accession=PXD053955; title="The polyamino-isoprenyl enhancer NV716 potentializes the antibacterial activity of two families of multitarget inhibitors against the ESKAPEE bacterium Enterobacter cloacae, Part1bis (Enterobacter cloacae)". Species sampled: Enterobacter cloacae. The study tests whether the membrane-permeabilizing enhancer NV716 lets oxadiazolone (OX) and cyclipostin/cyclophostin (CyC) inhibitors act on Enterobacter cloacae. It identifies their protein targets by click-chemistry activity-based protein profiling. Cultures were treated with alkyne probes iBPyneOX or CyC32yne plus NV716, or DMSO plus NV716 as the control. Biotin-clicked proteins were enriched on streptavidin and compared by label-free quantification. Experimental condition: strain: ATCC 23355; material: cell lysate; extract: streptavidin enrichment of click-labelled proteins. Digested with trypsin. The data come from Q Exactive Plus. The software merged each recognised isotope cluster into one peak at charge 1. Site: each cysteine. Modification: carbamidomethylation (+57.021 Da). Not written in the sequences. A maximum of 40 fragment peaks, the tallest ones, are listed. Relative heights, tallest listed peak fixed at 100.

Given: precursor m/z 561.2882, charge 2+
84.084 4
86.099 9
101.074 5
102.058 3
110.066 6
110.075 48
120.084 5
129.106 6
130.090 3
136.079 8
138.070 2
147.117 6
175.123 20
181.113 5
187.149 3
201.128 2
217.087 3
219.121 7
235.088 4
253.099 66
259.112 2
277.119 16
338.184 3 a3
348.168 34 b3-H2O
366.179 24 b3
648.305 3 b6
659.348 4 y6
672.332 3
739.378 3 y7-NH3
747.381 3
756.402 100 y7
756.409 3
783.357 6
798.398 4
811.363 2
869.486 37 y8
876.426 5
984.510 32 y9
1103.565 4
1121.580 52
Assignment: HDIPANIADR
Estimated confidence: very high
Calculated monoisotopic mass: 1120.5625 Da
Error: -0.6 ppm
Share of listed intensity explained: 43%
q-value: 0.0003
Observed mass: 1120.562 Da
Order not shown by the fragments: A5-N6, I7-R10